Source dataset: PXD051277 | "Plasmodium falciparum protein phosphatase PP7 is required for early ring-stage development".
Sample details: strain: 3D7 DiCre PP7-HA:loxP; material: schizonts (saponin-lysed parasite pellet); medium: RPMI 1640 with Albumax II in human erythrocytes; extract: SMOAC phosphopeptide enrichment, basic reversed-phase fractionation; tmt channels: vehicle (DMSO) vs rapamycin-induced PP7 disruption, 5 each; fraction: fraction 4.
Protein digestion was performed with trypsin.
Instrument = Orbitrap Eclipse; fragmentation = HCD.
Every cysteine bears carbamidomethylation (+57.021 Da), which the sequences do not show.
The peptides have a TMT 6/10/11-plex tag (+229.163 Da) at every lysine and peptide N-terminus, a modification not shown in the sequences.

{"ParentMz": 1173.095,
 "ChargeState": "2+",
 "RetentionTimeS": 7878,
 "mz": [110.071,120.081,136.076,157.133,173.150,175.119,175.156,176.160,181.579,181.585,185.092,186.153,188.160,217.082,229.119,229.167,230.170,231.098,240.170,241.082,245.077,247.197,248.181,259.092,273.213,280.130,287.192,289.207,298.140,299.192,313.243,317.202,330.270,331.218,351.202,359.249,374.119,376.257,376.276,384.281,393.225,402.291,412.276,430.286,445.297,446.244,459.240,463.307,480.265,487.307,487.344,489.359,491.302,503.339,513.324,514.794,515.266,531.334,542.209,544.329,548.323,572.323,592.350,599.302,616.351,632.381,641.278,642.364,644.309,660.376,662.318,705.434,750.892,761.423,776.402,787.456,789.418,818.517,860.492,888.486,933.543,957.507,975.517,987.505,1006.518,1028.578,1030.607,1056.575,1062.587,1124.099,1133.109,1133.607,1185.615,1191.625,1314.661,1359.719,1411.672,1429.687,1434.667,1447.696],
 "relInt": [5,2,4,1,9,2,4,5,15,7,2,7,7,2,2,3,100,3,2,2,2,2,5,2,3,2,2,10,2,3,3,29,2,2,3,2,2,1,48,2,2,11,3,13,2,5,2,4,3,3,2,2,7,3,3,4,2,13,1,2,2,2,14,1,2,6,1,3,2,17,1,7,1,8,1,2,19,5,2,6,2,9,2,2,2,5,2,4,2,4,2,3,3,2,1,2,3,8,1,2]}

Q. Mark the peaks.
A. 217.082 = internal TD | 229.119 = internal EV | 230.170 = whole tag | 231.098 = internal TE | 241.082 = internal EE-H2O | 245.077 = internal ED | 259.092 = internal EE | 289.207 = a1 | 317.202 = b1 | 359.249 = y1-NH3 | 374.119 = internal EED | 376.276 = y1 | 402.291 = a2 | 412.276 = b2-H2O | 430.286 = b2 | 491.302 = y2 | 503.339 = a3 | 513.324 = b3-H2O | 531.334 = b3 | 592.350 = y3 | 632.381 = a4 | 642.364 = b4-H2O | 660.376 = b4 | 705.434 = y4 | 761.423 = a5 | 789.418 = b5 | 818.517 = y5 | 860.492 = a6 | 888.486 = b6 | 933.543 = y6 | 957.507 = b7-H3PO4 | 1056.575 = b8-H3PO4 | 1062.587 = y7 | 1124.099 = precursor-H3PO4 2+ | 1185.615 = b9-H3PO4 | 1191.625 = y8 | 1314.661 = b10-H3PO4 | 1359.719 = y10-H3PO4 | 1429.687 = b11-H3PO4

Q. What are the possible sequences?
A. SITEEVS[+79.9663]VEEDIITDK
Confidence in the match: very strong, 99%
Competing matches: -

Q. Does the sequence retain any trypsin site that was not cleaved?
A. Count: 0.

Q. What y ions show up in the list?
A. y1, y2, y3, y4, y5, y6, y7 and y8.